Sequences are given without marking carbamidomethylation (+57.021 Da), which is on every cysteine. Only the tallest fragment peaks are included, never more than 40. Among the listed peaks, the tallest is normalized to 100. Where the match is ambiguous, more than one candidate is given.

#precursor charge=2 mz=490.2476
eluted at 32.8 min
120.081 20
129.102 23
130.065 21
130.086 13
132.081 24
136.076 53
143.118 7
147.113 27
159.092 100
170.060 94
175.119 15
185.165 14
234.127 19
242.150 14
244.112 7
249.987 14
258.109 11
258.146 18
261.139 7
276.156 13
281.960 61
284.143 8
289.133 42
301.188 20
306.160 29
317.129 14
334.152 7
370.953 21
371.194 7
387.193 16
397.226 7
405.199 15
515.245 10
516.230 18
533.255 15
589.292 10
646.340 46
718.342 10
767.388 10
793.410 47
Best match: WFLQEEK
How sure: 0.99
Modifications: none | Calculated mass: 978.4811 Da | Precursor mass error: -0.4 ppm | Share of listed intensity explained: 48% | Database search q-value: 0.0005 | Protein's organism: Homo sapiens | Measured neutral mass: 978.481 Da | Peptide ends: one end was not made by the enzyme | Order taken from the database: none
Matched peaks: {"147.113": "y1", "276.156": "y2", "405.199": "y3", "533.255": "y4", "646.340": "y5", "793.410": "y6", "334.152": "b2", "129.102": "y1-H2O", "130.086": "y1-NH3", "258.146": "y2-H2O", "387.193": "y3-H2O", "515.245": "y4-H2O", "516.230": "y4-NH3", "306.160": "a2", "242.150": "int. LQ", "258.109": "int. QE", "371.194": "int. LQE", "120.081": "imm(F)", "159.092": "imm(W)"}

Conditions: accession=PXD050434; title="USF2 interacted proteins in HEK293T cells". The sample was sourced from Homo sapiens. Sample conditions: strain: HEK293T; material: cells; genotype: overexpression of GFP-USF2; treatment: GFP-Trap pull-down (bait GFP-USF2); extract: GFP-Trap eluate. Digestion of the proteins employed trypsin. Fragmentation was carried out by HCD, with Orbitrap Exploris 240 as the instrument.